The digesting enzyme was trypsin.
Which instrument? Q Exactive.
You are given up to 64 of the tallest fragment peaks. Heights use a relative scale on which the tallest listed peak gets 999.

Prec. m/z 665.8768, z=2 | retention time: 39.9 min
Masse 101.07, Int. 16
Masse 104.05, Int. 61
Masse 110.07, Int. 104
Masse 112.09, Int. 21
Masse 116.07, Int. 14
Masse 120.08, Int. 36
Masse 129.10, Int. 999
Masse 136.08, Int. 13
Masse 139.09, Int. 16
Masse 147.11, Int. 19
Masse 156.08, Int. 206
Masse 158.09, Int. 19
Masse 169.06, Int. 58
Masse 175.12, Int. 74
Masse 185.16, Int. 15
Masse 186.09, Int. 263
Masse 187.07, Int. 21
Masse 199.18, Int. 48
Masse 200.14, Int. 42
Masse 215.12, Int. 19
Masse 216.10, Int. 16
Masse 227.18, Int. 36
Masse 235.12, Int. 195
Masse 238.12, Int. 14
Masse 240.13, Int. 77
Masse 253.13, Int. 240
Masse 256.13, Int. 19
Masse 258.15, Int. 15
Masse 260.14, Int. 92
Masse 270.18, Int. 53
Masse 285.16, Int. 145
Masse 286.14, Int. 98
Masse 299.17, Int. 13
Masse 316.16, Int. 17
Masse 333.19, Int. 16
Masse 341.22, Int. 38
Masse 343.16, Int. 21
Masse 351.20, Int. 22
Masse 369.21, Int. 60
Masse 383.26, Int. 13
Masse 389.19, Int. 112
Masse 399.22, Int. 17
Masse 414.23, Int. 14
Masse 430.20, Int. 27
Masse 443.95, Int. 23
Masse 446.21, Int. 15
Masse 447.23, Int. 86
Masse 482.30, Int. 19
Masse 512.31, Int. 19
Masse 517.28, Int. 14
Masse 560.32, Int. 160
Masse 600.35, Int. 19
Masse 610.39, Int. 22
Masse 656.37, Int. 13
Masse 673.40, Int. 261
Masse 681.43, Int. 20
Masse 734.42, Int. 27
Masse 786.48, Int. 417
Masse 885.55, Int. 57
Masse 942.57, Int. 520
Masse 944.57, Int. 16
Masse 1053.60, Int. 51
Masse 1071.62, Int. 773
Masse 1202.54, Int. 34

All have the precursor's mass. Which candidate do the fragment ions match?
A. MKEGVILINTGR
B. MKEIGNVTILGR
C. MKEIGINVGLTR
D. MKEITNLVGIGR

A, which is MKEGVILINTGR. b and y ions matched to peaks: 13 for A, 6 for B, 6 for C and 6 for D.

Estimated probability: 90%
Annotation: imm(M) = 104.05, imm(R-NH3) = 112.09, y1-NH3+ = 158.09, int(EG-H2O) = 169.06, y1+ = 175.12, int(EG) = 187.07, int(IL-CO) = 199.18, int(NT) = 216.10, int(IL) = 227.18, int(KE-H2O) = 240.13, int(KE) = 258.15, b2+ = 260.14, int(GVI) = 270.18, int(EGV) = 286.14, y3-NH3+ = 316.16, y3+ = 333.19, int(LIN) = 341.22, int(GVIL) = 383.26, b3+ = 389.19, int(EGVI) = 399.22, int(KEGV) = 414.23, y4-NH3+ = 430.20, b4+ = 446.21, y4+ = 447.23, y5+ = 560.32, y11++ = 600.35, y6-NH3+ = 656.37, y6+ = 673.40, y7+ = 786.48, y8+ = 885.55, y9+ = 942.57, y10-H2O+ = 1053.60, y10+ = 1071.62